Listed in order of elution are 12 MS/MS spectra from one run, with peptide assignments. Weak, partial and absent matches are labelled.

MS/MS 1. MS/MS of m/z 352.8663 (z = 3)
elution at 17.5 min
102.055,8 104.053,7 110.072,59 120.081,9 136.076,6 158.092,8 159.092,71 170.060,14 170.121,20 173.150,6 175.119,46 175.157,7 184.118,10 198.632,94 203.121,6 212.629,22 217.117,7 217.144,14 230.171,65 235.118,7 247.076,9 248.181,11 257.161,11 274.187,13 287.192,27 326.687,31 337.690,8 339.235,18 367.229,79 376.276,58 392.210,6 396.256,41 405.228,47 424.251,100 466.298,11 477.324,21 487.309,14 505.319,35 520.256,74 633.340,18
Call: [TMT6plex]-GHLDMVR (very strong, 99%)
Cleavages seen: 6 of 6 | Measured neutral mass: 1055.577 Da
Ions assigned: b2 at 424.251, y4 at 520.256, intact tag at 230.171, Imm-H at 110.072, y3 at 405.228, y1 at 175.119, a2 at 396.256, b4++ at 326.687, b1 at 287.192, b2++ at 212.629, y5 at 633.340, y2 at 274.187, y2-NH3 at 257.161, internal DM at 247.076, y1-NH3 at 158.092, Imm-M at 104.053, y3++ at 203.121, b5++ at 392.210

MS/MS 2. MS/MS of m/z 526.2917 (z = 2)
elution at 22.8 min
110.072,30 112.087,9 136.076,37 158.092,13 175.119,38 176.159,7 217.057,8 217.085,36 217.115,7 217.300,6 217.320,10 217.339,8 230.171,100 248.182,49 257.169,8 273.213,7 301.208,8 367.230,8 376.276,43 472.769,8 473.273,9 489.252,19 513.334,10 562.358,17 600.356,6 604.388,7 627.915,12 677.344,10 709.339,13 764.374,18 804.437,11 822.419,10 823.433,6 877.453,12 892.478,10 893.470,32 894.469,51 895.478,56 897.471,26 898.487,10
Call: [TMT6plex]-FESGNLR (strong, 90%)
Cleavages seen: 2 of 6 | Measured neutral mass: 1050.569 Da
Ions assigned: intact tag at 230.171, y1 at 175.119, b5 at 764.374, y1-NH3 at 158.092, b6 at 877.453, Imm-R-NH3 at 112.087

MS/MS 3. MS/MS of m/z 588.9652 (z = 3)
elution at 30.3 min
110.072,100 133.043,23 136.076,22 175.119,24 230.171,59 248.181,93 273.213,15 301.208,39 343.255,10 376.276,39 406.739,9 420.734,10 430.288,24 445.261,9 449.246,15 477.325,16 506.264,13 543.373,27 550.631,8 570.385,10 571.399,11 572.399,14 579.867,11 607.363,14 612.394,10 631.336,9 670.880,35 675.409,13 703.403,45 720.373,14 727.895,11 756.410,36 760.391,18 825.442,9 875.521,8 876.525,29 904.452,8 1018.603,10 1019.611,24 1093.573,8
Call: [TMT6plex]-SQWETPSPTPSYR (strong, 90%)
Cleavages seen: 6 of 12 | Species: Rattus norvegicus | Measured neutral mass: 1763.874 Da
Ions assigned: intact tag at 230.171, y1 at 175.119, Imm-Y at 136.076, b4 at 760.391, y6 at 720.373, b3 at 631.336, b2 at 445.261, y8 at 904.452

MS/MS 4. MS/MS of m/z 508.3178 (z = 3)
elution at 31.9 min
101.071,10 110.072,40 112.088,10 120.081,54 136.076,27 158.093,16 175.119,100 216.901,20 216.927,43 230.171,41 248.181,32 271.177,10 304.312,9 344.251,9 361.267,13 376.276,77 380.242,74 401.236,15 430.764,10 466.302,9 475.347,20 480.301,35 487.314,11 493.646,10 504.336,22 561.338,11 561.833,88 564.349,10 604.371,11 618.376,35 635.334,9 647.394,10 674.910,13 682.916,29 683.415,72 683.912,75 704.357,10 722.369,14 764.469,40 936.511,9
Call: [TMT6plex]-K[TMT6plex]GDTVYILR (very strong, 99%)
Cleavages seen: 7 of 8 | Species: Rattus norvegicus | Measured neutral mass: 1521.932 Da
Ions assigned: y1 at 175.119, b6++ at 561.833, b3++ at 380.242, intact tag at 230.171, y6 at 764.469, b5++ at 480.301, b7++ at 618.376, Imm-Y at 136.076, y1-NH3 at 158.093, b8++ at 674.910, Imm-R-NH3 at 112.088, b4++ at 430.764, y2-NH3 at 271.177, y4 at 564.349, y8 at 936.511

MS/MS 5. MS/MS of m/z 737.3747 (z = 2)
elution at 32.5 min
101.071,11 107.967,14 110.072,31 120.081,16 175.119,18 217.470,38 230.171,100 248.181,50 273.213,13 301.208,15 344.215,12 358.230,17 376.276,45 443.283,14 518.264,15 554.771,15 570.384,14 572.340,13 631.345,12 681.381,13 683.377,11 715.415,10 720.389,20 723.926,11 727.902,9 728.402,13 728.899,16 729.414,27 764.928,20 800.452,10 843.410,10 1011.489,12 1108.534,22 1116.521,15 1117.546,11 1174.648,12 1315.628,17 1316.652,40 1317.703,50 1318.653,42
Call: [TMT6plex]-QC[Carbamidomethyl]LC[Carbamidomethyl]C[Carbamidomethyl]FK[TMT6plex] (very strong, 99%)
Cleavages seen: 5 of 6 | Species: Rattus norvegicus | Measured neutral mass: 1472.735 Da
Ions assigned: intact tag at 230.171, y1 at 376.276, b1 at 358.230, Imm-F at 120.081, b2 at 518.264, y6 at 1116.521, b3 at 631.345, y3 at 683.377, Imm-Q at 101.071, y4 at 843.410

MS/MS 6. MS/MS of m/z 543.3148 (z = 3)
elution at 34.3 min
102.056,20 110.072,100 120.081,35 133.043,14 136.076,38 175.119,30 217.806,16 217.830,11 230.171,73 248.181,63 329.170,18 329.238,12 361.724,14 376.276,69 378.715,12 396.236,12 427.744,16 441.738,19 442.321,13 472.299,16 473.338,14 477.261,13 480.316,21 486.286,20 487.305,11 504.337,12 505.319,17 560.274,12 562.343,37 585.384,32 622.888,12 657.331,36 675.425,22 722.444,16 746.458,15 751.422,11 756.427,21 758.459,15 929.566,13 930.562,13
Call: [TMT6plex]-EILHC[Carbamidomethyl]ALGEK[TMT6plex] (very strong, 99%)
Cleavages seen: 8 of 9 | Species: Rattus norvegicus | Measured neutral mass: 1626.923 Da
Ions assigned: Imm-H at 110.072, intact tag at 230.171, y1 at 376.276, y3 at 562.343, b3 at 585.384, y4 at 675.425, Imm-E at 102.056, b5++ at 441.738, y2 at 505.319, b4 at 722.444, b2 at 472.299, y5 at 746.458, b4++ at 361.724, Imm-C(cam) at 133.043, b6++ at 477.261, y2-H2O at 487.305

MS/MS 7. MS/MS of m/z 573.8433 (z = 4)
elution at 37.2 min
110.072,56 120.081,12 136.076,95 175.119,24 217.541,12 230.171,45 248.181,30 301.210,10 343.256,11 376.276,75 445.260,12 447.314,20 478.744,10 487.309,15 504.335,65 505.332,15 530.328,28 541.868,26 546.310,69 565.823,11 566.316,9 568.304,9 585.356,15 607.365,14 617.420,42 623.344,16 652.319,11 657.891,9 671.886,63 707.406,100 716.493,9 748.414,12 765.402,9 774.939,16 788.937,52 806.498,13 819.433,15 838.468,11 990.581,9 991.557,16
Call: [TMT6plex]-LK[TMT6plex]ETEPGEAYVIQK[TMT6plex] (very strong, 99%)
Cleavages seen: 9 of 13 | Species: Rattus norvegicus | Measured neutral mass: 2291.344 Da
Ions assigned: b9++ at 707.406, Imm-Y at 136.076, y1 at 376.276, y2 at 504.335, b8++ at 671.886, b10++ at 788.937, intact tag at 230.171, y3 at 617.420, b5++ at 530.328, y2-NH3 at 487.309, b7++ at 607.365, b11++ at 838.468, b1 at 343.256, y4 at 716.493

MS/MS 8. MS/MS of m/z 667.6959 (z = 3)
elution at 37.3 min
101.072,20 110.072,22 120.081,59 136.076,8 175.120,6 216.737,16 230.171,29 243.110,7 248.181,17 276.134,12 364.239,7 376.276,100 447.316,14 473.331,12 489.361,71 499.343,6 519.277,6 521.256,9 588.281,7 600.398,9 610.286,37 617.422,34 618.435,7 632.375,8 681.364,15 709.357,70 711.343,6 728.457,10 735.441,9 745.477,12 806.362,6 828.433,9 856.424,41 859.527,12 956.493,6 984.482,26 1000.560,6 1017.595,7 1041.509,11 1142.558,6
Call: [TMT6plex]-YGC[Carbamidomethyl]VFQGTNQQIK[TMT6plex] (very strong, 99%)
Cleavages seen: 10 of 12 | Species: Rattus norvegicus | Measured neutral mass: 2000.066 Da
Ions assigned: y1 at 376.276, y2 at 489.361, b4 at 709.357, Imm-F at 120.081, b5 at 856.424, b3 at 610.286, y3 at 617.422, intact tag at 230.171, b6 at 984.482, Imm-Q at 101.072, a4 at 681.364, y4 at 745.477, y5 at 859.527, internal FQ at 276.134, b7 at 1041.509, y4-NH3 at 728.457, y3-NH3 at 600.398, a5 at 828.433, Imm-Y at 136.076, internal NQ at 243.110, y7 at 1017.595, a6 at 956.493, b8 at 1142.558, y7-NH3 at 1000.560

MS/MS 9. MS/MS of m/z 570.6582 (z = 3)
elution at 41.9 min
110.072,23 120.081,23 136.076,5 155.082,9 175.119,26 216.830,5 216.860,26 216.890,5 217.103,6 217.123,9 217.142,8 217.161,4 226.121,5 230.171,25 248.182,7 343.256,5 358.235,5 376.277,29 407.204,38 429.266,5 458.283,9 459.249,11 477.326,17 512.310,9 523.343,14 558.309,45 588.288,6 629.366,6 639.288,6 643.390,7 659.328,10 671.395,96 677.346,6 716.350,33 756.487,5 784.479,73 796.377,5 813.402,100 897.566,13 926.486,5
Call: [TMT6plex]-QAELLLPGAEFHR (very strong, 99%)
Cleavages seen: 10 of 12 | Species: Rattus norvegicus | Measured neutral mass: 1708.953 Da
Ions assigned: y7 at 813.402, b4 at 671.395, b5 at 784.479, b3 at 558.309, y7++ at 407.204, y6 at 716.350, y1 at 175.119, intact tag at 230.171, Imm-F at 120.081, Imm-H at 110.072, b6 at 897.566, y3 at 459.249, y5 at 659.328, internal PG at 155.082, internal PGAEFH at 639.288, y4 at 588.288, b2 at 429.266, y7-NH3 at 796.377, internal PGA at 226.121, y8 at 926.486, a5 at 756.487

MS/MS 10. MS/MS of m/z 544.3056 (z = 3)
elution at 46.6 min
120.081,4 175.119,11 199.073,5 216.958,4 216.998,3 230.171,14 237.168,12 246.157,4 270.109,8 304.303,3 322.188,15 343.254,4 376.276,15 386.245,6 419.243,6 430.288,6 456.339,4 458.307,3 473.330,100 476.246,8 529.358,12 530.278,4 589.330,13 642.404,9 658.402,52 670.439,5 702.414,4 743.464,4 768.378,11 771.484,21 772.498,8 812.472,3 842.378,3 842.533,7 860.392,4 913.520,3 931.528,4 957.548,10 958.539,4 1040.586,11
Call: [TMT6plex]-ANDQDSLISGILR (strong, 90%)
Cleavages seen: 4 of 12 | Species: Rattus norvegicus | Measured neutral mass: 1629.895 Da
Ions assigned: intact tag at 230.171, y1 at 175.119, b6 at 860.392, b3 at 530.278, b6-H2O at 842.378, y4 at 458.307

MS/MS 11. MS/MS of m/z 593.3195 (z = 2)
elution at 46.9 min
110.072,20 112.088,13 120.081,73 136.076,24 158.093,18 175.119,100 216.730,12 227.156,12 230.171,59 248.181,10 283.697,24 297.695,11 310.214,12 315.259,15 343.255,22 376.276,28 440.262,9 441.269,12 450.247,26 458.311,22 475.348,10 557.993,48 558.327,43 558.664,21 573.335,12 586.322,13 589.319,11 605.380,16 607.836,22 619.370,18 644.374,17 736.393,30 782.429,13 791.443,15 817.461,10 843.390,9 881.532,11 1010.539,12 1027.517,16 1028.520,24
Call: [TMT6plex]-LMFDFQR (moderate, 80%); alternatively something else (very weak, 20%)
Measured neutral mass: 1184.624 Da
Ions assigned: y1 at 175.119, Imm-F at 120.081, intact tag at 230.171, b4 at 736.393, y3 at 450.247, b1 at 343.255, y1-NH3 at 158.093, a1 at 315.259, Imm-R-NH3 at 112.088, y6 at 843.390

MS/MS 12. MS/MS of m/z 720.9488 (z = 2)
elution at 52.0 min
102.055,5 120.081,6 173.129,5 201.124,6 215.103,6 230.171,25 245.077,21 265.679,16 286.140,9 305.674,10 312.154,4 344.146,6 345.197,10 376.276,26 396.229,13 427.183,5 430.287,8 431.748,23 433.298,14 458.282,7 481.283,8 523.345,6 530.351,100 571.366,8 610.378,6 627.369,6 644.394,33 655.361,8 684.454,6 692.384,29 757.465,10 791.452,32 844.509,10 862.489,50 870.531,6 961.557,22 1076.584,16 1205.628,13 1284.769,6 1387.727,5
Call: [TMT6plex]-DIILFSFK[TMT6plex] (strong, 90%)
Cleavages seen: 7 of 7 | Species: Rattus norvegicus | Measured neutral mass: 1439.883 Da
Ions assigned: y1 at 376.276, intact tag at 230.171, b1 at 345.197, b3 at 571.366, a2 at 430.287, b2 at 458.282, b4 at 684.454, y2 at 523.345, Imm-F at 120.081, y5 at 870.531, y3 at 610.378
Likely interfering peptide: [TMT6plex]-TVFDVAVDELSLNPGK[TMT6plex] (3+, m/z 721.41): y2 at 433.298, y3 at 530.351, y4 at 644.394, b4 at 692.384, b5 at 791.452, y6 at 844.509, b6 at 862.489, b7 at 961.557, b8 at 1076.584, b9 at 1205.628

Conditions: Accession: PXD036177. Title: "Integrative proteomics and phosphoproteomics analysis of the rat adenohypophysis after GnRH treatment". Sample from Rattus norvegicus. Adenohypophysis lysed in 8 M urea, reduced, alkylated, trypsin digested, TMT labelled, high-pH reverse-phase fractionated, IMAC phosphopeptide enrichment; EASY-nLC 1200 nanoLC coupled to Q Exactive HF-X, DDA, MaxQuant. Conditions of this sample: material: adenohypophysis; multiplexed conditions: negative control and GnRH (gonadorelin) treated. Proteins were cut into peptides with trypsin. The fragmentation method was HCD.